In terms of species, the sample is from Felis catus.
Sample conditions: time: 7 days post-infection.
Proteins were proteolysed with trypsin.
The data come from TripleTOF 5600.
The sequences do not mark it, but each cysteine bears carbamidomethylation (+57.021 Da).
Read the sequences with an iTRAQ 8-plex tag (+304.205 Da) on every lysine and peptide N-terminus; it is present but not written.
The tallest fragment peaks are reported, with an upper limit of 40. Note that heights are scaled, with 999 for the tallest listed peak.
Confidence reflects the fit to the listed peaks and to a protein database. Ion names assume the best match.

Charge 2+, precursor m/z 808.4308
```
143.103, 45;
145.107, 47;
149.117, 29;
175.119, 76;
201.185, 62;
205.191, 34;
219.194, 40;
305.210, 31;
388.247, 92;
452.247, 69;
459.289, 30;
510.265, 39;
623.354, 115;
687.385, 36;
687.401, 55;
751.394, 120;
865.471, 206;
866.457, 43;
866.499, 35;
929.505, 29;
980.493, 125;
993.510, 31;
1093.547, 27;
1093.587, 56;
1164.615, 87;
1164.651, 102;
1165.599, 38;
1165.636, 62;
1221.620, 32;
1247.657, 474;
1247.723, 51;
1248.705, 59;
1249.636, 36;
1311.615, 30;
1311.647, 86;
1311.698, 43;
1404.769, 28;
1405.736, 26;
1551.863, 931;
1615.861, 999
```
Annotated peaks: 175.119 = y1; 510.265 = y4; 623.354 = y5; 865.471 = y7; 980.493 = y8; 1093.587 = y9; 1164.615 = y10; 452.247 = b1; 751.394 = b4; 993.510 = b6; 1615.861 = p; 305.210 = cleaved tag
Suggested sequence: M(+15.99)ALDIEIATYR (secure)
Mods: oxidation on M1 | Molecular formula: C64[13C]7H118N17[15N]O22S | Calculated monoisotopic mass: 1614.8594 Da | Mass error: -7.6 ppm | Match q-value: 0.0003 | Observed mass: 1614.847 Da